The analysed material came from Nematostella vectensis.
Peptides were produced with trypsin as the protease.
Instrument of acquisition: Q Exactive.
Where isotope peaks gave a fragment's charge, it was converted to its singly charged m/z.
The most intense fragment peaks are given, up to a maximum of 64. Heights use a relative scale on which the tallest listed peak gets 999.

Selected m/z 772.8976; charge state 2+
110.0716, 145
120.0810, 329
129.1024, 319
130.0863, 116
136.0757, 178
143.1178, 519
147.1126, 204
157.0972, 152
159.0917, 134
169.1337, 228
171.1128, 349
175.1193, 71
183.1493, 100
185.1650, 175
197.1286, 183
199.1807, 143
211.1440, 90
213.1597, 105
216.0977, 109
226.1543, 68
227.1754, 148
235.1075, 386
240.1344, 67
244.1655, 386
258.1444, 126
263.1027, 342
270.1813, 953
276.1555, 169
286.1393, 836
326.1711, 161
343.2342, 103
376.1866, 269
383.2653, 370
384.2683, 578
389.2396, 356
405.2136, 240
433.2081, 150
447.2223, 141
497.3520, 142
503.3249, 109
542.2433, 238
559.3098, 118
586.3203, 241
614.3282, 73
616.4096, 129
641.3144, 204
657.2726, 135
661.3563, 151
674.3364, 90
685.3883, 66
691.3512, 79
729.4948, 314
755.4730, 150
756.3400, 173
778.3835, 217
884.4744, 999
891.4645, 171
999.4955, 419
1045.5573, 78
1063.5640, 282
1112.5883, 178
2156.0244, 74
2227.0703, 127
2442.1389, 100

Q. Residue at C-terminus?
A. Lysine (K).

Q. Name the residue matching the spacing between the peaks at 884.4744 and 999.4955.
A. The step is 115.0211; aspartate (D) has residue mass 115.0269 and matches it.

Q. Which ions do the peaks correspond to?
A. y1 = 147.1126; y2 = 244.1655; y3 = 343.2342; y5 = 559.3098; y6 = 674.3364; y8 = 884.4744; y9 = 999.4955; y10 = 1112.5883; b2 = 171.1128; b3 = 286.1393; b4 = 433.2081; y1-H2O = 129.1024; y1-NH3 = 130.0863; y2-H2O = 226.1543; a2 = 143.1178; a3 = 258.1444; a4 = 405.2136; int. LDP = 326.1711; int. DFL = 376.1866; int. PIDTD = 542.2433; int. PIDTDV = 641.3144; Imm-F = 120.0810

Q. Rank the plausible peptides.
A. AVDFLDPIDTDVPK - 0.99